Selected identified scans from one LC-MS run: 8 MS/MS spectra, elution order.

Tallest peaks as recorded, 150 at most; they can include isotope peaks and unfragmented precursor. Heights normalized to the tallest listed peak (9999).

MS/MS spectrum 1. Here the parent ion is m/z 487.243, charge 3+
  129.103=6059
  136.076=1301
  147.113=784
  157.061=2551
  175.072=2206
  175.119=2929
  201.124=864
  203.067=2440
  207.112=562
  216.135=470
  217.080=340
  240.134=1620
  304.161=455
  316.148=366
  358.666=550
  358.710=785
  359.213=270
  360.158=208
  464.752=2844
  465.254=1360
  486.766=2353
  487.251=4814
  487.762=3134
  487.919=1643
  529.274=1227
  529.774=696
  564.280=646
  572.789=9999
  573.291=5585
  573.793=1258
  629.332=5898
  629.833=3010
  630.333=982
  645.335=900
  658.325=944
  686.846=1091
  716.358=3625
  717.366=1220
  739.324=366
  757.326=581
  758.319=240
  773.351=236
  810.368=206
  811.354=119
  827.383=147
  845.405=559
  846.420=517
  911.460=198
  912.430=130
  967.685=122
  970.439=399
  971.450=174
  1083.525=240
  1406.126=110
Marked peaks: 175.072 [a2]; 175.119 [y1]; 201.124 [int. IS]; 203.067 [b2]; 217.080 [int. SE]; 316.148 [b3]; 358.710 [y5++]; 359.213 [y5++ iso1]; 464.752 [y7++]; 465.254 [y7++ iso1]; 529.274 [y8++]; 529.774 [y8++ iso1]; 564.280 [y9-NH3++]; 572.789 [y9++]; 573.291 [y9++ iso1]; 573.793 [y9++ iso2]; 629.332 [y10++]; 629.833 [y10++ iso1]; 630.333 [y10++ iso2]; 686.846 [y11++]
Candidate sequences: {"SDISEPDREQKR": "99%"}
Backbone bonds with an ion: 7 of 11
Species: Mus musculus
Neutral mass: 1458.707 Da

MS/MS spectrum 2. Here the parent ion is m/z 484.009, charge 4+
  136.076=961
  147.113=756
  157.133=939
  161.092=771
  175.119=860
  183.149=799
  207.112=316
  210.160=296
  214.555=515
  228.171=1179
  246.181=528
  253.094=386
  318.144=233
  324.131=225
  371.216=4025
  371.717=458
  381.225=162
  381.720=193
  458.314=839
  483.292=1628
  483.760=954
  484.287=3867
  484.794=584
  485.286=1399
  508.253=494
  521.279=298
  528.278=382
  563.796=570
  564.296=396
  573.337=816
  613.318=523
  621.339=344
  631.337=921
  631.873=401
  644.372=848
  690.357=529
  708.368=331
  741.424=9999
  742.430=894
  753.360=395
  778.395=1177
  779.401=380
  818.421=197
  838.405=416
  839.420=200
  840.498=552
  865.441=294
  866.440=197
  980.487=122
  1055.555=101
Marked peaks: 147.113 [y1]; 157.133 [a2]; 246.181 [y2]; 508.253 [b5]; 528.278 [y9++]; 563.796 [y10++]; 564.296 [y10++ iso1]; 621.339 [b6]; 690.357 [b7-H2O]; 708.368 [b7]; 1055.555 [y9]
Candidate sequences: {"ALDHAISVASDHNVKEVK": "90%"}
Backbone bonds with an ion: 7 of 17
Species: Mus musculus
Neutral mass: 1932.007 Da
Further peaks fit a co-eluting peptide: KVPADGILR, 2+, precursor 484.80. Ions: 175.119 [y1]; 228.171 [b2]; 573.337 [y5]; 644.372 [y6]; 741.424 [y7]; 840.498 [y8]

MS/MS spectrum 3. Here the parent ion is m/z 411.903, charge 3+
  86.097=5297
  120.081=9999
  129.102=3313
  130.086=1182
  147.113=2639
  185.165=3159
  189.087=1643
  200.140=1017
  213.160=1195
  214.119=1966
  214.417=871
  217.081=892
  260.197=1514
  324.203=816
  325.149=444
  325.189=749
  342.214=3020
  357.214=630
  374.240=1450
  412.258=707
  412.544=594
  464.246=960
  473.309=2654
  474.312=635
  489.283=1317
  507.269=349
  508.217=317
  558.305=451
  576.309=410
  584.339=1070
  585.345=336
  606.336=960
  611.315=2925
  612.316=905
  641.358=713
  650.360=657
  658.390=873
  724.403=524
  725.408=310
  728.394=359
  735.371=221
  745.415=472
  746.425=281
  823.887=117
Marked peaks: 86.097 [imm(L/I)]; 120.081 [imm(F)]; 129.102 [y1-H2O]; 130.086 [y1-NH3]; 147.113 [y1]; 214.119 [int. NV]; 260.197 [y2]; 324.203 [b3-H2O]; 325.189 [b3-NH3]; 342.214 [b3]; 357.214 [y3-NH3]; 374.240 [y3]; 473.309 [y4]; 474.312 [y4 iso1]; 489.283 [b4]; 558.305 [b5-H2O]; 576.309 [b5]; 584.339 [y5-NH3]; 585.345 [y5-NH3 iso1]; 641.358 [y6-NH3]; 658.390 [y6]; 728.394 [y7-NH3]; 745.415 [y7]; 746.425 [y7 iso1]
Candidate sequences: {"KNVFSGQVNIK": "99%"}
Backbone bonds with an ion: 7 of 10
Species: Mus musculus
Neutral mass: 1232.687 Da

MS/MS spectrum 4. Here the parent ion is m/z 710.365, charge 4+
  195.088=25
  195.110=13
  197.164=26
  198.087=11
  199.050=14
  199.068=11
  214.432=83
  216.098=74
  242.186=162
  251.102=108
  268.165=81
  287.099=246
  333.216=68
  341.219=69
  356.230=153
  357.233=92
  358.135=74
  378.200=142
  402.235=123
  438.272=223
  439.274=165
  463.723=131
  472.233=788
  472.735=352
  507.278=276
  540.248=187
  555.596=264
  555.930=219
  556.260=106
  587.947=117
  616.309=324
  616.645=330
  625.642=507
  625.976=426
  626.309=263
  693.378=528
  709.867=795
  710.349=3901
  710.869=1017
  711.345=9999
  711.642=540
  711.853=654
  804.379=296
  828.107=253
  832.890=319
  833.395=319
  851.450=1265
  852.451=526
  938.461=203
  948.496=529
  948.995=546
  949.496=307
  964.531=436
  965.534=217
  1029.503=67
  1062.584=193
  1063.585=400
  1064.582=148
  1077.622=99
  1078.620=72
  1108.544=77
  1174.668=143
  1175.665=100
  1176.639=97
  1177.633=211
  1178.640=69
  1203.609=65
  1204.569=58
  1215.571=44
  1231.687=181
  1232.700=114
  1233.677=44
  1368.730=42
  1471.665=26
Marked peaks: 195.088 [int. HG]; 268.165 [int. GPL]; 287.099 [b3]; 333.216 [y3]; 358.135 [b4]; 402.235 [y4-H2O]; 463.723 [b9-NH3++]; 472.233 [b9++]; 472.735 [b9++ iso1]; 507.278 [y5]; 555.596 [b17+++]; 555.930 [b17+++ iso1]; 556.260 [b17+++ iso2]; 587.947 [b18+++]; 625.642 [b19+++]; 625.976 [b19+++ iso1]; 626.309 [b19+++ iso2]; 693.378 [y7]; 804.379 [b16++]; 832.890 [b17++]; 833.395 [b17++ iso1]; 851.450 [y9]; 852.451 [y9 iso1]; 948.496 [y20++]; 948.995 [y20++ iso1]; 949.496 [y20++ iso2]; 964.531 [y10]; 965.534 [y10 iso1]; 1029.503 [b21-NH3++]; 1077.622 [y11]; 1078.620 [y11 iso1]; 1108.544 [b23-NH3++]; 1174.668 [y12]; 1175.665 [y12 iso1]; 1231.687 [y13]; 1232.700 [y13 iso1]
Candidate sequences: {"DGNASVRKDPSSNAAHGPLLSASVSSSVK": "90%"}
Backbone bonds with an ion: 11 of 28
Species: Mus musculus
Neutral mass: 2837.431 Da

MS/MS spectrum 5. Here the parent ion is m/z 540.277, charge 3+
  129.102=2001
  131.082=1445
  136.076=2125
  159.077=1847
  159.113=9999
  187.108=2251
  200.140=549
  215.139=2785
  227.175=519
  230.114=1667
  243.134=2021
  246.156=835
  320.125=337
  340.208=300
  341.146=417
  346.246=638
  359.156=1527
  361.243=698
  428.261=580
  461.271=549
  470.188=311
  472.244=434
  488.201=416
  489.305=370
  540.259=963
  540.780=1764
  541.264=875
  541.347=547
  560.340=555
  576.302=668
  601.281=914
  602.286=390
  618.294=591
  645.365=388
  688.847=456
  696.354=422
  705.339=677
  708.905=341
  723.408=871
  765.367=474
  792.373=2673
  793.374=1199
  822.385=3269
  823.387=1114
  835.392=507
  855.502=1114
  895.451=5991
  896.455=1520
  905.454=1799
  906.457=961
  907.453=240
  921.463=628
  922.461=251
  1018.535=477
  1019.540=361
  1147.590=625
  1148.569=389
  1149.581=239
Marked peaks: 129.102 [y1-H2O]; 200.140 [y2-H2O]; 215.139 [a2]; 243.134 [b2]; 341.146 [int. ETQ-H2O]; 346.246 [y3]; 359.156 [int. ETQ]; 461.271 [y4]; 472.244 [b4]; 488.201 [int. ETQE]; 576.302 [y5]; 601.281 [b5]; 602.286 [b5 iso1]; 688.847 [y12++]; 696.354 [b6-H2O]; 705.339 [y6]; 792.373 [y7]; 793.374 [y7 iso1]; 905.454 [y8]; 906.457 [y8 iso1]; 907.453 [y8 iso2]; 1018.535 [y9]; 1019.540 [y9 iso1]; 1147.590 [y10]
Candidate sequences: {"LETQEILSEDDKAK": "99%"}
Backbone bonds with an ion: 9 of 13
Species: Mus musculus
Neutral mass: 1617.809 Da

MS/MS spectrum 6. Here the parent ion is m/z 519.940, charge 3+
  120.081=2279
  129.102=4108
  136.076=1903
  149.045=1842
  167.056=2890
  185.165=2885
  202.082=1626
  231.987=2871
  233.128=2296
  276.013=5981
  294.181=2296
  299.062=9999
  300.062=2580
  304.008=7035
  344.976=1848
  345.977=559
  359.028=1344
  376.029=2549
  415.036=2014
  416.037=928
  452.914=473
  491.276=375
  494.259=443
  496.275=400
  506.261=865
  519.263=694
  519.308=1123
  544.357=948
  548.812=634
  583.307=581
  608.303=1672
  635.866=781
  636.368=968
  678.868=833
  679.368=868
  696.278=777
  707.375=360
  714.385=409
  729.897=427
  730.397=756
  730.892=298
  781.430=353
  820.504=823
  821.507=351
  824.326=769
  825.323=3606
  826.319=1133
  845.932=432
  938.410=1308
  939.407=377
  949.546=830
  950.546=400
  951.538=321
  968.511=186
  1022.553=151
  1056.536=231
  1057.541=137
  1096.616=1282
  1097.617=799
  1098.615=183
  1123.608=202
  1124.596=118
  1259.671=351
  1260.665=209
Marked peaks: 120.081 [imm(F)]; 129.102 [y1-H2O]; 136.076 [imm(Y)]; 202.082 [b2]; 452.914 [y10+++]; 544.357 [y4]; 548.812 [y8++]; 678.868 [y10++]; 679.368 [y10++ iso1]; 820.504 [y6]; 821.507 [y6 iso1]; 949.546 [y7]; 950.546 [y7 iso1]; 1096.616 [y8]; 1097.617 [y8 iso1]; 1098.615 [y8 iso2]; 1259.671 [y9]; 1260.665 [y9 iso1]
Candidate sequences: {"SNPYFEYLQIRK": "90%"}
Backbone bonds with an ion: 6 of 11
Species: Mus musculus
Neutral mass: 1556.798 Da

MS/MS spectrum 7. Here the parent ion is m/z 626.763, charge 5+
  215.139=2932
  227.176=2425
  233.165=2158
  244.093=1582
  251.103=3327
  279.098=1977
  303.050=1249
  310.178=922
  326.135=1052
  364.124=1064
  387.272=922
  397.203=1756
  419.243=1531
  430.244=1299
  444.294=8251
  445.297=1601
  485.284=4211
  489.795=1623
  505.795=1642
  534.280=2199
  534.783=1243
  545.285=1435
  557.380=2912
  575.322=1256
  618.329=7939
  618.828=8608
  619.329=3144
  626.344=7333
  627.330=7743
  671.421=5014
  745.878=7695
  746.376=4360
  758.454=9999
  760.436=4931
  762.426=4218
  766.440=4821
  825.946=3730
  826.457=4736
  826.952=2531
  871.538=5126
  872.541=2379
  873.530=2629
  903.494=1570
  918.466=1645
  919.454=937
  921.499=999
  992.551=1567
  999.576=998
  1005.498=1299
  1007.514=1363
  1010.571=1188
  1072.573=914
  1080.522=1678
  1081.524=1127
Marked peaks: 387.272 [y3]; 444.294 [y4]; 445.297 [y4 iso1]; 489.795 [b8++]; 557.380 [y5]; 671.421 [y6]; 758.454 [y7]; 766.440 [b14++]; 871.538 [y8]; 872.541 [y8 iso1]; 999.576 [y19++]
Candidate sequences: {"VRRLPQVEPGNATLKDSLGVQLSNLGIVR": "90%"}
Backbone bonds with an ion: 9 of 28
Species: Mus musculus
Neutral mass: 3128.779 Da

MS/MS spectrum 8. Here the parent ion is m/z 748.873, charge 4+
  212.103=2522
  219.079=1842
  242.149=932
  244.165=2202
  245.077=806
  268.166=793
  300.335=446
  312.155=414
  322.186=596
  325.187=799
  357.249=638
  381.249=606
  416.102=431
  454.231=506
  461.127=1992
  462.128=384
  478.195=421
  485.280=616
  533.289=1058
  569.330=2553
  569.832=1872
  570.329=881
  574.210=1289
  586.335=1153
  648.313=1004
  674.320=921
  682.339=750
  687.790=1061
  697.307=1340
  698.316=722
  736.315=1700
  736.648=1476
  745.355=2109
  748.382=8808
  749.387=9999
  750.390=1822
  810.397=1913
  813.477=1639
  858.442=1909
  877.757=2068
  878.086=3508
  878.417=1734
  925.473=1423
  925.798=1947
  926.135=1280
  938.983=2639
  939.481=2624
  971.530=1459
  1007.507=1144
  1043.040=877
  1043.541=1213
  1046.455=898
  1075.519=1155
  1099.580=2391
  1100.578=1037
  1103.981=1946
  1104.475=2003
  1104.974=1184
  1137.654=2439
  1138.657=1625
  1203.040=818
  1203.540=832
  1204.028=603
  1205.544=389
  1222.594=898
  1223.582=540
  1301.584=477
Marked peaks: 219.079 [b2]; 322.186 [int. LAH]; 478.195 [int. FSDQ]; 533.289 [y4]; 648.313 [y5]; 858.442 [b23+++]; 925.473 [y24+++]; 938.983 [y16++]; 939.481 [y16++ iso1]; 1007.507 [y17++]; 1043.040 [y18++]; 1043.541 [y18++ iso1]; 1075.519 [y9]; 1099.580 [y19++]; 1205.544 [y10-NH3]; 1222.594 [y10]
Candidate sequences: {"SMFSDQVLAHPSVKDKFNEALDIMNR": "90%"}
Backbone bonds with an ion: 10 of 25
Species: Mus musculus
Neutral mass: 2991.463 Da

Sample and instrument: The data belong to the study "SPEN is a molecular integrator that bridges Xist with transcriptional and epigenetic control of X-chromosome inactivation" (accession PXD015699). The sample analysed here came from Mus musculus. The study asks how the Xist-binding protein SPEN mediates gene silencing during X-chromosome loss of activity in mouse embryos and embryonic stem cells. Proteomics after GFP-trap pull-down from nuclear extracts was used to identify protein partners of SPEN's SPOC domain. Peptides were produced with trypsin as the protease. Mass spectrometer Q Exactive HF-X, fragmentation HCD.